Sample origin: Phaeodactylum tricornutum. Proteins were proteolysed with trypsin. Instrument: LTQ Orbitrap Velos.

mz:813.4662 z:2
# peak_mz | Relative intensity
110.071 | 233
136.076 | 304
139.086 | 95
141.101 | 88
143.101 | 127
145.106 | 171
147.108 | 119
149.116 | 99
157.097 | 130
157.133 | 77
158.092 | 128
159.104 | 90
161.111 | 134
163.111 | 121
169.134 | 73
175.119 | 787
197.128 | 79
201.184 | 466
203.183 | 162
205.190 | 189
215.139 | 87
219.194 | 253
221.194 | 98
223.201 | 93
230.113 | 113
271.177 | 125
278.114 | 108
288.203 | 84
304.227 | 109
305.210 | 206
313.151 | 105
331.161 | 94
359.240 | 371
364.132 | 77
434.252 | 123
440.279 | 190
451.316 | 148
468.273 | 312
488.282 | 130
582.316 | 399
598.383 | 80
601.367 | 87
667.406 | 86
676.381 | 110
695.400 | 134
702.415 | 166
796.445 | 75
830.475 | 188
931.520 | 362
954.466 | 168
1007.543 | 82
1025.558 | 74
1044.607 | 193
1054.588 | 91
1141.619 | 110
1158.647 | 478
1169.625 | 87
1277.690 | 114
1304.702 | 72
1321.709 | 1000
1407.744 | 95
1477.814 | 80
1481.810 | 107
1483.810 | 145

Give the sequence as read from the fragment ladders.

In neutral form, the 2+ precursor at m/z 813.4662 has a mass of 1624.918 Da.

y ions read from the C-terminal end; the starting point is water plus a proton (19.018):
y1 175.119: +156.101 = R
y2 288.203: +113.084 = L/I
y3 359.240: +71.037 = A
y4 488.282: +129.042 = E
y5 601.367: +113.085 = L/I
y6 702.415: +101.048 = T
y7 830.475: +128.060 = Q
y8 931.520: +101.045 = T
y9 1044.607: +113.087 = L/I
y10 1158.647: +114.040 = N
MH+ exceeds the last y ion by 467.28, corresponding to Y with the terminal +304.21

Reading from the N-terminal end, the b series starts at a proton (1.007):
b1 468.273: +467.266 = Y with the terminal +304.21
b2 582.316: +114.043 = N
b3 695.400: +113.084 = L/I
b4 796.445: +101.045 = T
b6 1025.558: +229.113 = a gap consistent with Q + T

Peptide match (itraq8)-YNITQTIEAIR; calc. mass 1624.909 Da. These steps cannot tell L from I.

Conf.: 0.99
Fragment ions: 136.076 imm(Y), 158.092 y1-NH3, 175.119 y1, 197.128 internal IT-H2O, 215.139 internal IT, 230.113 internal TQ, 271.177 y2-NH3, 288.203 y2, 305.210 whole tag, 313.151 internal TQT-H2O, 331.161 internal TQT, 359.240 y3, 440.279 a1, 468.273 b1, 488.282 y4, 582.316 b2, 601.367 y5, 667.406 a3, 695.400 b3, 702.415 y6, 796.445 b4, 830.475 y7, 931.520 y8, 1007.543 b6-H2O, 1025.558 b6, 1044.607 y9, 1141.619 y10-NH3, 1158.647 y10